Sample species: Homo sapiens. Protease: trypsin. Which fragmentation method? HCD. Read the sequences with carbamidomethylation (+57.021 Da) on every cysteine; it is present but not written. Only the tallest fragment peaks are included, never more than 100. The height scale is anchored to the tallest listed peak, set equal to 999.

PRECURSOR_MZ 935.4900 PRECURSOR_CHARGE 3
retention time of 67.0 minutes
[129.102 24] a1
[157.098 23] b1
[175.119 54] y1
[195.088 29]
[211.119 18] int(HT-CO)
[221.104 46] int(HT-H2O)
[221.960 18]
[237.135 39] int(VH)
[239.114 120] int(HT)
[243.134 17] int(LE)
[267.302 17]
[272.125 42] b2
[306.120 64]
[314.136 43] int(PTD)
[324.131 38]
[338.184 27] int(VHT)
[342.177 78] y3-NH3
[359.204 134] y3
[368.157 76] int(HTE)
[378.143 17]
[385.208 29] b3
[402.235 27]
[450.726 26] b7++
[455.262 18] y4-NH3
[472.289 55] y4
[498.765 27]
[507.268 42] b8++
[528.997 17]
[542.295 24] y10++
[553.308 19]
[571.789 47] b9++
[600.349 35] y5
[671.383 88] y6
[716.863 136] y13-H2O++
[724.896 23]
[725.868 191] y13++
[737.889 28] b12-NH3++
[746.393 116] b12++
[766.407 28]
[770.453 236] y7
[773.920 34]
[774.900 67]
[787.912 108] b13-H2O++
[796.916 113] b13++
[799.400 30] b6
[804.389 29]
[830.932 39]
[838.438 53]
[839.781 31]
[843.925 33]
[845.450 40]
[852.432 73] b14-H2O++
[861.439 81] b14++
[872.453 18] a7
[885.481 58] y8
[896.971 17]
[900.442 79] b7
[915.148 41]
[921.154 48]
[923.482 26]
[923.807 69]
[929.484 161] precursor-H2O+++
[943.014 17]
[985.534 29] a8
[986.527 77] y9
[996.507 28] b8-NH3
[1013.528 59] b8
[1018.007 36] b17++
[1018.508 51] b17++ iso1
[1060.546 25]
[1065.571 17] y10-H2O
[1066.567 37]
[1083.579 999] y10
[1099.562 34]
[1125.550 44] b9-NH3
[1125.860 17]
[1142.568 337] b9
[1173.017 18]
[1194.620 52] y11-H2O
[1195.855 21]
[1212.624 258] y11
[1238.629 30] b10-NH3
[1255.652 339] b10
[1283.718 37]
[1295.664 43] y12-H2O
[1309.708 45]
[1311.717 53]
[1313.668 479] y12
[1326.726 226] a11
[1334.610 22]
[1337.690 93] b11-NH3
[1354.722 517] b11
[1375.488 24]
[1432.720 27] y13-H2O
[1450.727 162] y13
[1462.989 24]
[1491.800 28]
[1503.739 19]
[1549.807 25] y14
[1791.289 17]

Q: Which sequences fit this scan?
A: (carb)-LDLERETIELVHTEPTDVAQLPSR (confidence 99%)

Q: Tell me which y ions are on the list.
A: y1, y3, y4, y5, y6, y7, y8, y9, y10, y11, y12, y13 and y14.

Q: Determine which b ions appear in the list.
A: b1, b2, b3, b6, b7, b8, b9, b10, b11, b12, b13, b14 and b17.

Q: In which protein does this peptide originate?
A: Twinfilin-2 (TWF2, Q6IBS0), residues 205 to 228.

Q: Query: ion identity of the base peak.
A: The annotation at m/z 1083.579 is y10, which stands for the last 10 residues (PTDVAQLPSR), charge 1+.